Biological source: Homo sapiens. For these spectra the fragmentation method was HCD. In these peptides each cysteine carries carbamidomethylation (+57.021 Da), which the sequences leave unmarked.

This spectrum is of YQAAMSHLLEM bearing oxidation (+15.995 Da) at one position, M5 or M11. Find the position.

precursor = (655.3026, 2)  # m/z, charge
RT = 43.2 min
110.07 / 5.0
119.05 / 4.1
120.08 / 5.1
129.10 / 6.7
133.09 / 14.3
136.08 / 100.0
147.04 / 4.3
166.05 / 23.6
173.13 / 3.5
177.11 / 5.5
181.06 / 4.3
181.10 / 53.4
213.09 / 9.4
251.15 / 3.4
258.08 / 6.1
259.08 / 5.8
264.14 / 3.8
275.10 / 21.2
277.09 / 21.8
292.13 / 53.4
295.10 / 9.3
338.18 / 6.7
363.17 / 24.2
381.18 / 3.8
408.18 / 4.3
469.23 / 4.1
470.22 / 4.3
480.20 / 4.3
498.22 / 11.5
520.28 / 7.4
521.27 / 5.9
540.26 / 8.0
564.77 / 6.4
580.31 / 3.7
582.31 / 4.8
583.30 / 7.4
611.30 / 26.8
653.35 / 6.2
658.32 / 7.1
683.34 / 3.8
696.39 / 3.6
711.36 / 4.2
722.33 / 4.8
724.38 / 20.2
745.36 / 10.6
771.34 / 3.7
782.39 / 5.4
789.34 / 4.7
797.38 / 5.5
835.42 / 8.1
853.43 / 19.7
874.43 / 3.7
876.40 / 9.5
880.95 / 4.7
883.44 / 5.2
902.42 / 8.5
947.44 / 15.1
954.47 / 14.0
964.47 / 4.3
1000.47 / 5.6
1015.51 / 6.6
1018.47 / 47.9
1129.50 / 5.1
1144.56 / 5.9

ion(s): y1 at 166.05, y2 at 295.10 and y6 at 745.36 | fits: M11 | does not fit: M5. The site turns out to be M11: YQAAMSHLLEM[+15.9949].

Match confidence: high
Marked peaks: 110.07 imm(H), 136.08 imm(Y), 166.05 y1, 251.15 int. HL, 264.14 a2, 275.10 b2-NH3, 277.09 y2-H2O, 292.13 b2, 295.10 y2, 338.18 int. SHL, 363.17 b3, 408.18 y3, 469.23 int. MSHL, 521.27 y4, 564.77 y10-H2O^2+, 658.32 y5, 745.36 y6, 771.34 b7-H2O, 789.34 b7, 874.43 a8, 876.40 y7, 883.44 y8-CH4SO, 902.42 b8, 947.44 y8, 954.47 y9-CH4SO, 1000.47 y9-H2O, 1015.51 b9, 1018.47 y9, 1129.50 y10-NH3, 1144.56 b10